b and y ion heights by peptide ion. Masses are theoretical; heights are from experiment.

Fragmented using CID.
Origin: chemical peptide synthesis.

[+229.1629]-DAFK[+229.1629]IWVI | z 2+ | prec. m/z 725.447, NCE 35
<peak mz="345.197" i="500"/> (b_1),
<peak mz="416.234" i="200"/> (b_2),
<peak mz="460.784" i="1600"/> (b_4²⁺),
<peak mz="517.326" i="2900"/> (b_5²⁺),
<peak mz="517.834" i="900"/> (y_6²⁺),
<peak mz="563.303" i="400"/> (b_3),
<peak mz="610.366" i="10000"/> (b_6²⁺),
<peak mz="659.900" i="6699"/> (b_7²⁺),
<peak mz="887.592" i="200"/> (y_5),
<peak mz="920.561" i="300"/> (b_4),
<peak mz="1033.645" i="400"/> (b_5),
<peak mz="1034.660" i="400"/> (y_6),
<peak mz="1105.697" i="700"/> (y_7)

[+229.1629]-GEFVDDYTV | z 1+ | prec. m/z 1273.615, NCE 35
<peak mz="416.234" i="600"/> (b_2),
<peak mz="563.303" i="900"/> (b_3),
<peak mz="662.371" i="1200"/> (b_4),
<peak mz="777.398" i="4500"/> (b_5),
<peak mz="892.425" i="10000"/> (b_6),
<peak mz="1055.488" i="3401"/> (b_7),
<peak mz="1156.536" i="2100"/> (b_8)

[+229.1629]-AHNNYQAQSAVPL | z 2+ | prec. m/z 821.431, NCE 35
<peak mz="479.241" i="100"/> (b_6²⁺),
<peak mz="578.788" i="800"/> (b_8²⁺),
<peak mz="622.305" i="500"/> (b_9²⁺),
<peak mz="657.823" i="3701"/> (b_10²⁺),
<peak mz="707.357" i="10000"/> (b_11²⁺),
<peak mz="755.884" i="200"/> (b_12²⁺),
<peak mz="957.474" i="100"/> (b_6),
<peak mz="1028.511" i="100"/> (b_7),
<peak mz="1314.639" i="100"/> (b_10),
<peak mz="1413.707" i="700"/> (b_11)

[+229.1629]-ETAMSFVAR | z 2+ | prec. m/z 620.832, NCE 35
<peak mz="175.119" i="968"/> (y_1),
<peak mz="246.156" i="538"/> (y_2),
<peak mz="290.166" i="215"/> (y_5²⁺),
<peak mz="345.224" i="1075"/> (y_3),
<peak mz="359.213" i="4839"/> (b_1),
<peak mz="441.729" i="323"/> (y_8²⁺),
<peak mz="460.260" i="2366"/> (b_2),
<peak mz="492.293" i="1183"/> (y_4),
<peak mz="531.298" i="3118"/> (b_3),
<peak mz="579.325" i="2903"/> (y_5),
<peak mz="662.338" i="3655"/> (b_4),
<peak mz="710.365" i="2043"/> (y_6),
<peak mz="749.370" i="5591"/> (b_5),
<peak mz="781.403" i="3872"/> (y_7),
<peak mz="882.450" i="10000"/> (y_8),
<peak mz="896.439" i="8818"/> (b_6),
<peak mz="995.507" i="8389"/> (b_7),
<peak mz="1066.544" i="8604"/> (b_8)

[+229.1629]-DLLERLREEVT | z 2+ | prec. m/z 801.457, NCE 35
<peak mz="345.197" i="1100"/> (b_1),
<peak mz="428.758" i="100"/> (b_5²⁺),
<peak mz="451.756" i="300"/> (y_7²⁺),
<peak mz="458.281" i="400"/> (b_2),
<peak mz="477.219" i="100"/> (y_4),
<peak mz="563.351" i="1000"/> (b_7²⁺),
<peak mz="571.365" i="700"/> (b_3),
<peak mz="572.820" i="400"/> (y_9²⁺),
<peak mz="627.872" i="2500"/> (b_8²⁺),
<peak mz="629.362" i="10000"/> (y_10²⁺),
<peak mz="633.320" i="300"/> (y_5),
<peak mz="692.393" i="4399"/> (b_9²⁺),
<peak mz="700.408" i="1801"/> (b_4),
<peak mz="741.927" i="3301"/> (b_10²⁺),
<peak mz="746.404" i="600"/> (y_6),
<peak mz="856.509" i="400"/> (b_5),
<peak mz="902.505" i="1000"/> (y_7),
<peak mz="969.593" i="200"/> (b_6),
<peak mz="1031.548" i="100"/> (y_8),
<peak mz="1144.632" i="100"/> (y_9),
<peak mz="1257.716" i="600"/> (y_10)

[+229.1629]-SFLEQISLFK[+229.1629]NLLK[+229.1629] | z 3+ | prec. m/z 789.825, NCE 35
<peak mz="301.726" i="1132"/> (y_3²⁺),
<peak mz="317.202" i="1321"/> (b_1),
<peak mz="376.276" i="5283"/> (y_1),
<peak mz="464.271" i="2642"/> (b_2),
<peak mz="489.360" i="4905"/> (y_2),
<peak mz="537.376" i="2642"/> (y_5²⁺),
<peak mz="577.355" i="3396"/> (b_3),
<peak mz="602.444" i="3962"/> (y_3),
<peak mz="610.910" i="4341"/> (y_6²⁺),
<peak mz="667.452" i="3020"/> (y_7²⁺),
<peak mz="706.397" i="4717"/> (b_4),
<peak mz="710.968" i="6416"/> (y_8²⁺),
<peak mz="716.487" i="6226"/> (y_4),
<peak mz="767.510" i="5474"/> (y_9²⁺),
<peak mz="826.495" i="5093"/> (b_10²⁺),
<peak mz="831.540" i="4341"/> (y_10²⁺),
<peak mz="834.456" i="4150"/> (b_5),
<peak mz="883.516" i="3774"/> (b_11²⁺),
<peak mz="896.061" i="3020"/> (y_11²⁺),
<peak mz="940.058" i="10000"/> (b_12²⁺),
<peak mz="947.540" i="3208"/> (b_6),
<peak mz="952.603" i="4150"/> (y_12²⁺),
<peak mz="996.600" i="9434"/> (b_13²⁺),
<peak mz="1026.137" i="1698"/> (y_13²⁺),
<peak mz="1034.572" i="1887"/> (b_7),
<peak mz="1073.745" i="1510"/> (y_5),
<peak mz="1147.656" i="1132"/> (b_8),
<peak mz="1220.813" i="1887"/> (y_6),
<peak mz="1294.724" i="1321"/> (b_9),
<peak mz="1333.897" i="755"/> (y_7),
<peak mz="1420.929" i="1698"/> (y_8)

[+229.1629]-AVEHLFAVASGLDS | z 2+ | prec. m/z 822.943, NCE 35
<peak mz="301.207" i="300"/> (b_1),
<peak mz="334.161" i="900"/> (y_3),
<peak mz="391.182" i="200"/> (y_4),
<peak mz="400.276" i="300"/> (b_2),
<peak mz="478.214" i="600"/> (y_5),
<peak mz="499.287" i="7700"/> (b_7²⁺),
<peak mz="529.318" i="800"/> (b_3),
<peak mz="549.251" i="3999"/> (y_6),
<peak mz="584.340" i="4099"/> (b_9²⁺),
<peak mz="627.856" i="1899"/> (b_10²⁺),
<peak mz="648.320" i="4399"/> (y_7),
<peak mz="656.367" i="2900"/> (b_11²⁺),
<peak mz="666.377" i="1400"/> (b_4),
<peak mz="712.909" i="1700"/> (b_12²⁺),
<peak mz="719.357" i="500"/> (y_8),
<peak mz="770.422" i="10000"/> (b_13²⁺),
<peak mz="779.461" i="2000"/> (b_5),
<peak mz="866.425" i="400"/> (y_9),
<peak mz="926.530" i="2300"/> (b_6),
<peak mz="979.509" i="100"/> (y_10),
<peak mz="997.567" i="2800"/> (b_7),
<peak mz="1096.635" i="5498"/> (b_8),
<peak mz="1116.568" i="200"/> (y_11),
<peak mz="1167.672" i="2400"/> (b_9),
<peak mz="1254.704" i="200"/> (b_10)

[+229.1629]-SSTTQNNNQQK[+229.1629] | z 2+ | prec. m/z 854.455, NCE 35
<peak mz="376.276" i="10000"/> (y_1),
<peak mz="404.234" i="682"/> (b_2),
<peak mz="487.764" i="5229"/> (y_6²⁺),
<peak mz="504.334" i="2954"/> (y_2),
<peak mz="505.282" i="3181"/> (b_3),
<peak mz="606.330" i="8408"/> (b_4),
<peak mz="632.393" i="2273"/> (y_3),
<peak mz="652.841" i="2046"/> (y_9²⁺),
<peak mz="734.388" i="6816"/> (b_5),
<peak mz="746.436" i="8638"/> (y_4),
<peak mz="848.431" i="909"/> (b_6),
<peak mz="860.479" i="1818"/> (y_5),
<peak mz="962.474" i="682"/> (b_7),
<peak mz="974.522" i="7046"/> (y_6),
<peak mz="1076.517" i="1818"/> (b_8),
<peak mz="1102.580" i="3865"/> (y_7),
<peak mz="1203.628" i="4092"/> (y_8),
<peak mz="1204.576" i="3635"/> (b_9),
<peak mz="1304.676" i="2954"/> (y_9),
<peak mz="1332.634" i="7729"/> (b_10),
<peak mz="1391.708" i="4092"/> (y_10)

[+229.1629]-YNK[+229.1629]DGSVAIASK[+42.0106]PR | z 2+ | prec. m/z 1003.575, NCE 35
<peak mz="393.234" i="200"/> (b_1),
<peak mz="442.277" i="300"/> (y_3),
<peak mz="507.276" i="200"/> (b_2),
<peak mz="529.309" i="500"/> (y_4),
<peak mz="600.346" i="1100"/> (y_5),
<peak mz="611.845" i="300"/> (b_7²⁺),
<peak mz="647.364" i="1700"/> (b_8²⁺),
<peak mz="703.906" i="1200"/> (b_9²⁺),
<peak mz="713.430" i="500"/> (y_6),
<peak mz="739.424" i="1300"/> (b_10²⁺),
<peak mz="750.441" i="600"/> (y_12²⁺),
<peak mz="782.940" i="400"/> (b_11²⁺),
<peak mz="784.468" i="1000"/> (y_7),
<peak mz="807.462" i="1500"/> (y_13²⁺),
<peak mz="864.534" i="800"/> (b_3),
<peak mz="867.993" i="600"/> (b_12²⁺),
<peak mz="883.536" i="700"/> (y_8),
<peak mz="916.520" i="900"/> (b_13²⁺),
<peak mz="970.568" i="400"/> (y_9),
<peak mz="979.561" i="9102"/> (b_4),
<peak mz="1027.589" i="10000"/> (y_10),
<peak mz="1036.583" i="300"/> (b_5),
<peak mz="1123.615" i="600"/> (b_6),
<peak mz="1142.616" i="1300"/> (y_11),
<peak mz="1222.683" i="800"/> (b_7),
<peak mz="1293.720" i="1100"/> (b_8),
<peak mz="1406.804" i="1100"/> (b_9),
<peak mz="1477.842" i="700"/> (b_10),
<peak mz="1499.874" i="200"/> (y_12),
<peak mz="1564.874" i="700"/> (b_11),
<peak mz="1613.917" i="500"/> (y_13),
<peak mz="1734.979" i="400"/> (b_12),
<peak mz="1832.032" i="500"/> (b_13)

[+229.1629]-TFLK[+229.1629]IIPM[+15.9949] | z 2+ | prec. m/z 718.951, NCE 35
<peak mz="263.106" i="1000"/> (y_2),
<peak mz="331.218" i="100"/> (b_1),
<peak mz="376.190" i="100"/> (y_3),
<peak mz="474.818" i="1100"/> (b_4²⁺),
<peak mz="478.286" i="100"/> (b_2),
<peak mz="531.360" i="2800"/> (b_5²⁺),
<peak mz="587.902" i="10000"/> (b_6²⁺),
<peak mz="591.370" i="200"/> (b_3),
<peak mz="636.428" i="300"/> (b_7²⁺),
<peak mz="846.532" i="100"/> (y_5),
<peak mz="948.628" i="200"/> (b_4),
<peak mz="1061.712" i="500"/> (b_5),
<peak mz="1174.796" i="2600"/> (b_6)